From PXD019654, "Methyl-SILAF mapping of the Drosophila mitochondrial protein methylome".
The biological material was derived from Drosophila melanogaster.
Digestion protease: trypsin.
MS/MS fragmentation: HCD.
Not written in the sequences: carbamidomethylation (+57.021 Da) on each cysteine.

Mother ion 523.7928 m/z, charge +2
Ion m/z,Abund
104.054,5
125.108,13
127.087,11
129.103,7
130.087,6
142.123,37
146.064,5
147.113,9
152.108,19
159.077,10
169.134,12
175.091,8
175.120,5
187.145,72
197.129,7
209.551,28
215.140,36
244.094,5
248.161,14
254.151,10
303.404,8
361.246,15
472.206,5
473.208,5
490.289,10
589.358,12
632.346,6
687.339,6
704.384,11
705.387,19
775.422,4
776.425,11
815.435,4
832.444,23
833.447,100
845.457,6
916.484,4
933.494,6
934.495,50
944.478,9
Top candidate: LTGADVELTK (confident)
Mods: none
Chemical formula: C45H79N11O17
Calculated monoisotopic mass: 1045.5655 Da
Precursor error: +5.3 ppm
Backbone bonds with an ion: 9 of 9
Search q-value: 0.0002
Measured neutral mass: 1045.571 Da
Annotated peaks:
- 129.103: y1-18
- 130.087: y1-17
- 147.113: y1
- 187.145: a2
- 197.129: b2-18
- 215.140: b2
- 244.094: int. GAD
- 248.161: y2
- 254.151: b3-18
- 361.246: y3
- 490.289: y4
- 589.358: y5
- 704.384: y6
- 775.422: y7
- 832.444: y8
- 933.494: y9